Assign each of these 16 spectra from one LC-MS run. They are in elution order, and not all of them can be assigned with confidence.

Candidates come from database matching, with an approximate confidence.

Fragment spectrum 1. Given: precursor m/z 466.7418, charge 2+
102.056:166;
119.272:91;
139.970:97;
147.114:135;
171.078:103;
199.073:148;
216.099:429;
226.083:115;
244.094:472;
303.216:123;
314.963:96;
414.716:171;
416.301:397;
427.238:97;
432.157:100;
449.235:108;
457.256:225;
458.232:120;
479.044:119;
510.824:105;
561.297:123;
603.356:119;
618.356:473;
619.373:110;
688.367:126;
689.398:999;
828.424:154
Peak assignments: none made
Rank 1: unknown

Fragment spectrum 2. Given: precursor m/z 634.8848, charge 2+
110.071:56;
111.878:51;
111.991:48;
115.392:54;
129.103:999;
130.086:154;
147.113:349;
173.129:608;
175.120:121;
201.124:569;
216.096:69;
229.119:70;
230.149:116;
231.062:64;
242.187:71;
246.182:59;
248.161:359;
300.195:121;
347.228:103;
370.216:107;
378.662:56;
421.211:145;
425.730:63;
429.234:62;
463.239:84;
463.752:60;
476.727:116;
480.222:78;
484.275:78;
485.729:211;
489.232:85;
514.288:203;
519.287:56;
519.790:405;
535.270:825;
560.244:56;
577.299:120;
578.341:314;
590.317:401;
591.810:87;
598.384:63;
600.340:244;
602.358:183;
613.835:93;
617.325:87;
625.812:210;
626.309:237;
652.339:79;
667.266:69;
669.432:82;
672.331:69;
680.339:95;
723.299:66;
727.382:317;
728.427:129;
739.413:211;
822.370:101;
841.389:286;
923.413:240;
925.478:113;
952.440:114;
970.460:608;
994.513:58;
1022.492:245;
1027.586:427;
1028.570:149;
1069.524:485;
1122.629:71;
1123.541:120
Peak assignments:
m/z 129.103: y1-H2O
m/z 130.086: y1-NH3
m/z 147.113: y1
m/z 242.187: b2
m/z 246.182: y2
m/z 514.288: y9²⁺
m/z 578.341: y10²⁺
m/z 600.340: y5
m/z 669.432: b6
m/z 728.427: y6
m/z 1027.586: y9
Rank 1: LKGELKPEQVK (0.80)

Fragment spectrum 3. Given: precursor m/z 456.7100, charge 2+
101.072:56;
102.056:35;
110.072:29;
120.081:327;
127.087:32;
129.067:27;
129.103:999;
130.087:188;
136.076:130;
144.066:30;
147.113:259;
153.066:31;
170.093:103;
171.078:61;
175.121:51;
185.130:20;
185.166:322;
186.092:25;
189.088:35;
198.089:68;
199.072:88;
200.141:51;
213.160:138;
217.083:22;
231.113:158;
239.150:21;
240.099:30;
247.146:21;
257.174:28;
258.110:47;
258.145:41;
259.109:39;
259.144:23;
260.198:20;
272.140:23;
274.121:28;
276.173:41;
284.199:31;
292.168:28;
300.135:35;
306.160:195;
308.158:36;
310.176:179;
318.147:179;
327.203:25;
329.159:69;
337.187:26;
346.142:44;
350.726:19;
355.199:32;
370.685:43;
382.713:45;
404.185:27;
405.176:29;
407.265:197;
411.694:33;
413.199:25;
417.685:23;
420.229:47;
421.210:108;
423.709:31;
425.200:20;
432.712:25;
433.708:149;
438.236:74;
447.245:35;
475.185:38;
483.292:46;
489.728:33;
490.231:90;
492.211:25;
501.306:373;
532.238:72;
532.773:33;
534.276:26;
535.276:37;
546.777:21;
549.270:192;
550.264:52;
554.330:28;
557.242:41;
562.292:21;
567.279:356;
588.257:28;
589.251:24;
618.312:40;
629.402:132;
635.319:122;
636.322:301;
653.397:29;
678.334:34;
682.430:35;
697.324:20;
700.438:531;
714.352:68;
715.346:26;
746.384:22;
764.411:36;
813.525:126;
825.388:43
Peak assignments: none made
Rank 1: no peptide assigned

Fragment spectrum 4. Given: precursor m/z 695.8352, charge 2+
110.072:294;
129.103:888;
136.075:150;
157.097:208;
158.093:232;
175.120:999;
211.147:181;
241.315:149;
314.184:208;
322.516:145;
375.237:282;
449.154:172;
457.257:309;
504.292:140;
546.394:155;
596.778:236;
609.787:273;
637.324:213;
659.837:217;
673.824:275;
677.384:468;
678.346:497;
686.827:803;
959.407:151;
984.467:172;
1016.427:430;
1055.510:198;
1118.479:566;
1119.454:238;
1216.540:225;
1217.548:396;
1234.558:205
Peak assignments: none made
Rank 1: no reliable match

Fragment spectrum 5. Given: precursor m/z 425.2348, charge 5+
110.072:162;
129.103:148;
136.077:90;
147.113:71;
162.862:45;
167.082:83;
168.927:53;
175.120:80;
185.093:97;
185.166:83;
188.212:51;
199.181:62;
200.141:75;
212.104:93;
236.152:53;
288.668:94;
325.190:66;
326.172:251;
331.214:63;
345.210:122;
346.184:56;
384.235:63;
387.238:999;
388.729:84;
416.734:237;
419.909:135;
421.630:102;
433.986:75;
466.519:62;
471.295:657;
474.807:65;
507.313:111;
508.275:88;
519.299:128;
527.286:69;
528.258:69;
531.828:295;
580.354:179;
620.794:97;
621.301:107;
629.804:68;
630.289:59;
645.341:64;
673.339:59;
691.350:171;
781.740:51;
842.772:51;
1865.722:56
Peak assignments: none made
Rank 1: no reliable match

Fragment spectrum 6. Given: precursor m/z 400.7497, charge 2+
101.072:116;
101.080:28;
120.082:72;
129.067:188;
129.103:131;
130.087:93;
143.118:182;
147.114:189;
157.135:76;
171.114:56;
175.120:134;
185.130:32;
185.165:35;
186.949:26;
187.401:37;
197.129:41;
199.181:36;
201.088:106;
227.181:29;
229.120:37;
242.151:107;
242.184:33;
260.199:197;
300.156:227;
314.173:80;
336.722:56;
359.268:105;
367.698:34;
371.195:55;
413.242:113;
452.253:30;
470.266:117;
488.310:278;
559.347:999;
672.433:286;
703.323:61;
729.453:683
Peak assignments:
m/z 101.072: a2
m/z 129.067: b2
m/z 129.103: y1-H2O
m/z 130.087: y1-NH3
m/z 143.118: internal GL-CO
m/z 147.114: y1
m/z 157.135: internal LA-CO
m/z 171.114: internal GL
m/z 185.130: internal LA
m/z 201.088: internal AE
m/z 229.120: internal EV
m/z 242.151: b3
m/z 260.199: y2
m/z 300.156: internal AEV
m/z 314.173: internal LAE
m/z 336.722: y6²⁺
m/z 359.268: y3
m/z 371.195: internal GLAE
m/z 413.242: internal LAEV
m/z 488.310: y4
m/z 559.347: y5
m/z 672.433: y6
m/z 729.453: y7
Rank 1: AGLAEVIK (0.99)

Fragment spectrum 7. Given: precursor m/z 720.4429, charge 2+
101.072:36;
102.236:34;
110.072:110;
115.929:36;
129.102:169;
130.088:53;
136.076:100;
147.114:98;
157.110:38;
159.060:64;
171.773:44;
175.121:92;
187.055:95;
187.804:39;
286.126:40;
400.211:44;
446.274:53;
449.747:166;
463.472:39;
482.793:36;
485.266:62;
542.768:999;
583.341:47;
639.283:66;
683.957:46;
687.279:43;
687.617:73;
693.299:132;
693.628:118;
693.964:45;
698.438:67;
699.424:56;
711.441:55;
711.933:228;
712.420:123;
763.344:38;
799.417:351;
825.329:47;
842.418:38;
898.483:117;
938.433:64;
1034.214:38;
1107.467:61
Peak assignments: none made
Rank 1: unassigned

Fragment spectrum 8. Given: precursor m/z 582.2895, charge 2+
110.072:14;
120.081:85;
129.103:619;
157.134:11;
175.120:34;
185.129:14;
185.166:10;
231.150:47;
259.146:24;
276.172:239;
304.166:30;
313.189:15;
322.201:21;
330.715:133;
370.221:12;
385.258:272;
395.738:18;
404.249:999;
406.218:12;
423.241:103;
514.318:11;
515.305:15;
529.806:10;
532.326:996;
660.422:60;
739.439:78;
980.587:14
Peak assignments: none made
Rank 1: unknown

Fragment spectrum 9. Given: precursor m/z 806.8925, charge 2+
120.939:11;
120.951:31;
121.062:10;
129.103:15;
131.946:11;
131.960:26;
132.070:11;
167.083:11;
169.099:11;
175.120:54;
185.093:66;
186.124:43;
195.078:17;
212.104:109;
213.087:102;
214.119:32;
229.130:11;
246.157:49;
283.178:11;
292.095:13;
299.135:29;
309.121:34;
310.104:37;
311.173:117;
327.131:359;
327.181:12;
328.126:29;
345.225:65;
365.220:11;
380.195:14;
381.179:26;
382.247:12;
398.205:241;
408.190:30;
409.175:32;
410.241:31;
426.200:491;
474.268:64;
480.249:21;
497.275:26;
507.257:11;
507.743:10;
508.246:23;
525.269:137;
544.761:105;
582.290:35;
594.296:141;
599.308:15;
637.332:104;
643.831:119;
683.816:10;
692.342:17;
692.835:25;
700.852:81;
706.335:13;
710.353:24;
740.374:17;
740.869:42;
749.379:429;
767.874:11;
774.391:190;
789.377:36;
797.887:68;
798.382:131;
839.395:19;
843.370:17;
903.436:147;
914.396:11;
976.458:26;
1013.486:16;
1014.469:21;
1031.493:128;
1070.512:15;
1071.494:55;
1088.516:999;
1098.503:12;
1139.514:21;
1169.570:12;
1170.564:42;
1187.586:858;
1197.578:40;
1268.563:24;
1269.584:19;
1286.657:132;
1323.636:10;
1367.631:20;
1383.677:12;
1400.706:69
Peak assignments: none made
Rank 1: unidentified

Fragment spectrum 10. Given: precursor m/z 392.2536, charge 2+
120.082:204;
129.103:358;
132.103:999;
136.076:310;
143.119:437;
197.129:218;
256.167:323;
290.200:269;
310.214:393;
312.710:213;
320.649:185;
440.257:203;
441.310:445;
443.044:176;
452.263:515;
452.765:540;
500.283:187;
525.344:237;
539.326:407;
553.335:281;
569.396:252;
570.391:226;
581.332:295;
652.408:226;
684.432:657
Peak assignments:
m/z 129.103: y1-H2O
m/z 569.396: y5
m/z 684.432: y6
Rank 1: VDPVLIK (0.65)

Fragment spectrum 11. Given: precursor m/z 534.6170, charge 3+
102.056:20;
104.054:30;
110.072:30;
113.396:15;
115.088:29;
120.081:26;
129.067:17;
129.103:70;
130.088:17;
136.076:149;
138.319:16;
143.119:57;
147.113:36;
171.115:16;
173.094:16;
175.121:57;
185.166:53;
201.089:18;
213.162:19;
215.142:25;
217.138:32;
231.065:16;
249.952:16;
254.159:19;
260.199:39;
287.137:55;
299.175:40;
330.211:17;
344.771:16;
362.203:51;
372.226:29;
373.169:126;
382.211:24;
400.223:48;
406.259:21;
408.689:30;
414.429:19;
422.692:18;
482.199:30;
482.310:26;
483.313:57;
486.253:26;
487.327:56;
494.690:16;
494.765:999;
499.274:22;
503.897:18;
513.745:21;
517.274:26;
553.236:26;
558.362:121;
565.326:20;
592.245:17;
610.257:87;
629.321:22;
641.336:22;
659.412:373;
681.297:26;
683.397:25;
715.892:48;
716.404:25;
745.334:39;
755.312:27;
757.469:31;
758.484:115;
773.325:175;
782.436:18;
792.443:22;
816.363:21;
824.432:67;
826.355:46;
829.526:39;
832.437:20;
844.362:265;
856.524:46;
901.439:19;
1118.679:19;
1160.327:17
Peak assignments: none made
Rank 1: unknown

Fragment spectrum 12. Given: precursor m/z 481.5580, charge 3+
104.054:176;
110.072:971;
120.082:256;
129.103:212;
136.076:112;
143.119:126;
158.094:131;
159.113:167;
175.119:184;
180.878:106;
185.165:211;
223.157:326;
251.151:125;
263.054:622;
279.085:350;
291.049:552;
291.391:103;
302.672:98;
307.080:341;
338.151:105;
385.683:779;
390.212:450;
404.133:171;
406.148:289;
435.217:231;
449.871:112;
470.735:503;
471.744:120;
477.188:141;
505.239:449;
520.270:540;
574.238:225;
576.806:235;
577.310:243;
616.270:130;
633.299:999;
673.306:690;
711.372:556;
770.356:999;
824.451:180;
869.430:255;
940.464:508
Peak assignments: none made
Rank 1: not identified

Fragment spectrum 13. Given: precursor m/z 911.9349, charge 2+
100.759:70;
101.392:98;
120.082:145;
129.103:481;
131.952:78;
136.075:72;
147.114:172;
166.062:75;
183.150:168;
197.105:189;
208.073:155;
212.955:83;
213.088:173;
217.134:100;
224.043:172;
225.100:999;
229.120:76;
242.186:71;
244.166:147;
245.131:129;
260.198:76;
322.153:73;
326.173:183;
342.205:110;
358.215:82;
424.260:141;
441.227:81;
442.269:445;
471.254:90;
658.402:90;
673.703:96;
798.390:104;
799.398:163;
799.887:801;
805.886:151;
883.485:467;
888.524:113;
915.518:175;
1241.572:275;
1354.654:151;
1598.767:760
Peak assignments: none made
Rank 1: no reliable match

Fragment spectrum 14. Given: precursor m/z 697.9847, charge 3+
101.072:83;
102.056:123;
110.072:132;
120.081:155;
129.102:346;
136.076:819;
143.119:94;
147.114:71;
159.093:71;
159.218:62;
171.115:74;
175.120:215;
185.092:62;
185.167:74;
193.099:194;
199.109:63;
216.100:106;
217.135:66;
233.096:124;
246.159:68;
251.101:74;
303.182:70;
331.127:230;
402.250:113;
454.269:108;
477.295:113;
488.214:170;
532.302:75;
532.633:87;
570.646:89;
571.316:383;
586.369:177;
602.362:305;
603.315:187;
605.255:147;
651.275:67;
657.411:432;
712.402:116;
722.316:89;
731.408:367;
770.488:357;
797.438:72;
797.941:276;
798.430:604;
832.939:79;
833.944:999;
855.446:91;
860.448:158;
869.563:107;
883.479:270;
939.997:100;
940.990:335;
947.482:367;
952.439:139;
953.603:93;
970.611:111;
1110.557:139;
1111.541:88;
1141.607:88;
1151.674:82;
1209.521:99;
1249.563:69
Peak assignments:
m/z 101.072: Imm-Q
m/z 102.056: a1
m/z 120.081: Imm-F
m/z 136.076: Imm-Y
m/z 175.120: y1
m/z 233.096: a2
m/z 303.182: y2
m/z 402.250: y3
m/z 488.214: internal PFGAD
m/z 602.362: y5
m/z 731.408: y6
m/z 860.448: y7
m/z 947.482: y8
m/z 1110.557: y9
Rank 1: EMPFGADAYYSEESLVQR (0.90)

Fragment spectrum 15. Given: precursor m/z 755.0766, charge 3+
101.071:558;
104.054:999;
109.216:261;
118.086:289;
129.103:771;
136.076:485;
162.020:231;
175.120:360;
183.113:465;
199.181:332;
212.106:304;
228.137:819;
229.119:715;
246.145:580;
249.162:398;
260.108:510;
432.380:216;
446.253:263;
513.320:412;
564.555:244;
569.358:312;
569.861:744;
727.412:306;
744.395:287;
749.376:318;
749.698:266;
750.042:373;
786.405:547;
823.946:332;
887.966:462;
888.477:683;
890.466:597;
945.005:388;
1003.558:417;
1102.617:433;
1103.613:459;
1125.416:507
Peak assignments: none made
Rank 1: unassigned

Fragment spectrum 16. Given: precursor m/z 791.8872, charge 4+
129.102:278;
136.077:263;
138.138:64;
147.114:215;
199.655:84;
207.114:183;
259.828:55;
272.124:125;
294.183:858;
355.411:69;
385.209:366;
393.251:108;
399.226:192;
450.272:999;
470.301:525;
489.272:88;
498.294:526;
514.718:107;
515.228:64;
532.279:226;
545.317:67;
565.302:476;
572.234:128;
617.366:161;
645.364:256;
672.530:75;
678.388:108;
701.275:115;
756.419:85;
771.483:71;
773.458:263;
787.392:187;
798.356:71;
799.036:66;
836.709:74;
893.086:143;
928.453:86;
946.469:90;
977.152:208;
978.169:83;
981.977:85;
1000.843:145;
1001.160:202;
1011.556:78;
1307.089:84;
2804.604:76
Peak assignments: none made
Rank 1: no peptide assigned

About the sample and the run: organism=Desulfofundulus sp. TPOSR. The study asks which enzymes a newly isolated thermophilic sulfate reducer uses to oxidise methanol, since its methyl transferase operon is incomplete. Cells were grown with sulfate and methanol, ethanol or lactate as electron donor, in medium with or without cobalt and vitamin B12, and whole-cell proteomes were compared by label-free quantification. The sample: strain: TPOSR (DSM 110707); genome: GCF_011393055.1; material: cells; treatment: lactate (20 mM) as electron donor; time: mid-exponential phase. Cleavage enzyme: trypsin. Instrument: Orbitrap Exploris 480, HCD.